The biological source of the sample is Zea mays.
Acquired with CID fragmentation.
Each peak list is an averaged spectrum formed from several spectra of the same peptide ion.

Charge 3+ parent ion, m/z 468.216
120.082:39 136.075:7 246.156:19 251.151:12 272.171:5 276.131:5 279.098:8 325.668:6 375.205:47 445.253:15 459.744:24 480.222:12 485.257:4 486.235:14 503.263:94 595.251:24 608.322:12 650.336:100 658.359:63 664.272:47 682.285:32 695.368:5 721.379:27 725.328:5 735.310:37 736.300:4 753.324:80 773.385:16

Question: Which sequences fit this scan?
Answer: {"HLNDDSAFQEAR": "99%"}

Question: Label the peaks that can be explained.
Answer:
mz,ion
650.336,y5
503.263,y4
753.324,b7
664.272,b6-H2O
375.205,y3
120.082,Imm-F
735.310,b7-H2O
682.285,b6
721.379,y6
595.251,b5
246.156,y2
486.235,y4-NH3
251.151,b2
480.222,b4
325.668,y5 2+
725.328,a7
736.300,b7-NH3
485.257,y4-H2O

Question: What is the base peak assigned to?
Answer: It is y5 at m/z 650.336: the last 5 residues (FQEAR), charge 1+.

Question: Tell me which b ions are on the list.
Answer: b2, b4, b5, b6 and b7.

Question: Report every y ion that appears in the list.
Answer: y2, y3, y4, y5 and y6.

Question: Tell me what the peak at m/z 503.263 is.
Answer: The annotation at m/z 503.263 is y4, which stands for the last 4 residues (QEAR), charge 1+.